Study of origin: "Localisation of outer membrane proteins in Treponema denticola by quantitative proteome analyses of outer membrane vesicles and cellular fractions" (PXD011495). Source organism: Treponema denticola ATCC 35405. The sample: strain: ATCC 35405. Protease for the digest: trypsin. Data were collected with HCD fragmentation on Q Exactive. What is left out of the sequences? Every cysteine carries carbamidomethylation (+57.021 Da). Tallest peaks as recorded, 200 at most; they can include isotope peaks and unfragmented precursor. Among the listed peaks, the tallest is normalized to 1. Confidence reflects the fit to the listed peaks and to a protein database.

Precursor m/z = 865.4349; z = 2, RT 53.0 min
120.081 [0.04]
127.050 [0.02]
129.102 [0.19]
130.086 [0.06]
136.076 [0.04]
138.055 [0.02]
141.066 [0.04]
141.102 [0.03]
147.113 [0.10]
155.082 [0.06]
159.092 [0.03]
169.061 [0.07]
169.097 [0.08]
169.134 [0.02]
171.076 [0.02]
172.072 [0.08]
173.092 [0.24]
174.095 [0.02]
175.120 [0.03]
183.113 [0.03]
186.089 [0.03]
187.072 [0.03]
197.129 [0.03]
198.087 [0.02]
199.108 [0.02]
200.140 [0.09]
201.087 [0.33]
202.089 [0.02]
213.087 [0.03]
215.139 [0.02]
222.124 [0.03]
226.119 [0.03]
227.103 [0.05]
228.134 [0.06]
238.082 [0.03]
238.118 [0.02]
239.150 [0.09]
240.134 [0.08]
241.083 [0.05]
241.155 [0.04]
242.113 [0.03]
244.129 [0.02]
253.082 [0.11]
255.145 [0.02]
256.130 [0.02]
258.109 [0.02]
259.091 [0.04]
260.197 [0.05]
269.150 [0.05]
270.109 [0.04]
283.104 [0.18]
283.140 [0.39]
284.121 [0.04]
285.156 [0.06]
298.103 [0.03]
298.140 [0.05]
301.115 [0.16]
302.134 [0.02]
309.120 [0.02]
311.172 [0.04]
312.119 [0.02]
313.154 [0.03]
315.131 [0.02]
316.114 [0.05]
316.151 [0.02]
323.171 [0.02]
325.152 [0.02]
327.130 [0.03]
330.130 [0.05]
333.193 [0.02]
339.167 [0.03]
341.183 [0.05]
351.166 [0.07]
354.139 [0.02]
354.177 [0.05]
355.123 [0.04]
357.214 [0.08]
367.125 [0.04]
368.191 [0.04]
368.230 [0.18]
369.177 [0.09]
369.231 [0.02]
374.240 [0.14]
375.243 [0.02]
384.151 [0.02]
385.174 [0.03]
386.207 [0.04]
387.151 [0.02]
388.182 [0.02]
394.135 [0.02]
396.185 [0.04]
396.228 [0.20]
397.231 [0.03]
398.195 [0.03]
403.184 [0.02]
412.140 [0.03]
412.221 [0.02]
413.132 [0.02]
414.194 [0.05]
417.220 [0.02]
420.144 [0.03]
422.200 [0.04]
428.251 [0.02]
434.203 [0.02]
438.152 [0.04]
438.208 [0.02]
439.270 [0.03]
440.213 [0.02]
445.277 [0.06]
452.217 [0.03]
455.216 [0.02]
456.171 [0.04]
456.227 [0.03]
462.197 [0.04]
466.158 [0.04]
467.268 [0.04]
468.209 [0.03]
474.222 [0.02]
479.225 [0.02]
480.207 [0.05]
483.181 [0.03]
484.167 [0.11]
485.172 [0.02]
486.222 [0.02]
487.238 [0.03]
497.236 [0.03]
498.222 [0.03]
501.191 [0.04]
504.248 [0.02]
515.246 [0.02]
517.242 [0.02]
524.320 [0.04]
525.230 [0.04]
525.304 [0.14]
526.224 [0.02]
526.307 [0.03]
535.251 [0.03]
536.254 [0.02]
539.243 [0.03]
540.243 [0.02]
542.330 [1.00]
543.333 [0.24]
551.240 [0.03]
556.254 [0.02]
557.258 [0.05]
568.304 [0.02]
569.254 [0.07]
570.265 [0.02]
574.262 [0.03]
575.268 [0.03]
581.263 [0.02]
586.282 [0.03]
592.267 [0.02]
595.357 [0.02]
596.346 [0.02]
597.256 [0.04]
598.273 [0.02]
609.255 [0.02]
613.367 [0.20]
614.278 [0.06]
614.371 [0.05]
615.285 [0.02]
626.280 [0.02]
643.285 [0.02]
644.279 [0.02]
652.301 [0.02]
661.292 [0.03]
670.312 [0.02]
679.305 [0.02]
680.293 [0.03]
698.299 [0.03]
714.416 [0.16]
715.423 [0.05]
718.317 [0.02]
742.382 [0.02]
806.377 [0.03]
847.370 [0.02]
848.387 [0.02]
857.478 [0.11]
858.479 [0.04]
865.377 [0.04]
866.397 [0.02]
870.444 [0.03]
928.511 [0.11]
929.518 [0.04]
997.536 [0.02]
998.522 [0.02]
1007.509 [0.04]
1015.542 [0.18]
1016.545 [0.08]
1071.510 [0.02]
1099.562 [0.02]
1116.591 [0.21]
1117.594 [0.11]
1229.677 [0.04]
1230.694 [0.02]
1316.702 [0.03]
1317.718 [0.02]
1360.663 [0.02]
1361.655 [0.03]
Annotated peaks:
147.113: y1 +K
260.197: y2 +I
374.240: y3 +N
445.277: y4 +A
542.330: y5 +P
613.367: y6 +A
714.416: y7 +T
857.478: y8 +E[Methyl]
928.511: y9 +A
1015.542: y10 +S
1116.591: y11 +T
1229.677: y12 +L
201.087: b2 +AE
330.130: b3 +E
387.151: b4 +G
501.191: b5 +N
614.278: b6 +L
129.102: y1-H2O
130.086: y1-NH3
357.214: y3-NH3
428.251: y4-NH3
525.304: y5-NH3
596.346: y6-NH3
997.536: y10-H2O
998.522: y10-NH3
1099.562: y11-NH3
312.119: b3-H2O
483.181: b5-H2O
484.167: b5-NH3
597.256: b6-NH3
698.299: b7-NH3
173.092: a2
302.134: a3
586.282: a6
141.102: internal AP-CO
169.061: internal EG-H2O
169.097: internal AP
172.072: internal GN
186.089: internal AN
187.072: internal EG
197.129: internal LT-H2O
200.140: internal NL-CO
215.139: internal LT
228.134: internal NL
240.134: internal APA
241.083: internal EE-H2O
259.091: internal EE
283.104: internal EGN-H2O
283.140: internal PAN
285.156: internal GNL
298.103: internal EEG-H2O
298.140: internal AE[Methyl]T-H2O
301.115: internal EGN
316.114: internal EEG
316.151: internal AE[Methyl]T
341.183: internal TAPA
354.177: internal APAN
386.207: internal GNLT
396.228: internal PANI
403.184: internal TSAE[Methyl]
174.095: a2+i
202.089: b2+i
375.243: y3+i
397.231: internal PANI+i
485.172: b5-NH3+i
526.307: y5-NH3+i
543.333: y5+i
614.371: y6+i
615.285: b6+i
715.423: y7+i
858.479: y8+i
929.518: y9+i
1016.545: y10+i
1117.594: y11+i
First choice: AEEGNLTSAE[Methyl]TAPANIK
Estimated probability: 90%
Formula: C72H120N20O29 | Monoisotopic mass: 1728.8530 Da | Bonds covered: 15 of 16 | Protein: Uncharacterized protein (TDE_2779, Q73IZ8) | Location: 118-134 | Organism: Treponema denticola